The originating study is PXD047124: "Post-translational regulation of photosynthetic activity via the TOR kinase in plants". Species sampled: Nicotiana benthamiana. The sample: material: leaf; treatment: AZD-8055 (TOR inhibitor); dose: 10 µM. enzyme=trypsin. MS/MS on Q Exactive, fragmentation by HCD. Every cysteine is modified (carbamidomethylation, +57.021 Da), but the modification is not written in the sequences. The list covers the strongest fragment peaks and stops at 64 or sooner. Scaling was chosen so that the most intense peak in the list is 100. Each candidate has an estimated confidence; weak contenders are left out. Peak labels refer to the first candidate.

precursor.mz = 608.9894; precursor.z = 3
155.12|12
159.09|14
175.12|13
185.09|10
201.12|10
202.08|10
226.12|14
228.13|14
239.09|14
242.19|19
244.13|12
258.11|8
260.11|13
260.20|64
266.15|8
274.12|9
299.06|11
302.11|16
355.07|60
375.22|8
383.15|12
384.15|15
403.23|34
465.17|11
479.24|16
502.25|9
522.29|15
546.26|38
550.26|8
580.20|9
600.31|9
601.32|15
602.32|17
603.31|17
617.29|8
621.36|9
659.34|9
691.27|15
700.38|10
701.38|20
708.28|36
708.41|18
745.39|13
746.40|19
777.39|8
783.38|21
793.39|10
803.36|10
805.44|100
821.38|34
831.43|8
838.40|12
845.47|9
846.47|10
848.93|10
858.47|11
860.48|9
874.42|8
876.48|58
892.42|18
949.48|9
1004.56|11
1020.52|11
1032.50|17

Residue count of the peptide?
Its length is 15 residues.

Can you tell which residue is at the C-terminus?
Lysine, symbol K.

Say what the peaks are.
{"159.09": "imm. W", "185.09": "int PS", "226.12": "b2-H2O", "242.19": "y2-H2O", "244.13": "b2", "260.20": "y2", "274.12": "int DW-CO", "302.11": "int DW", "375.22": "y3", "403.23": "y7(2+)", "465.17": "int DWY", "502.25": "b8-NH3(2+)", "522.29": "y4", "546.26": "int PSVFD", "580.20": "int DWYD", "603.31": "parent-NH3(3+)", "621.36": "y5", "659.34": "int PSVFDI", "691.27": "b5-NH3", "783.38": "b13(2+)", "793.39": "a6", "805.44": "y7", "821.38": "b6", "848.93": "y14(2+)", "858.47": "y8-H2O", "876.48": "y8", "949.48": "b7", "1020.52": "b8"}

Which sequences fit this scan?
KDWYDIKAPSVFDIK
Confidence: secure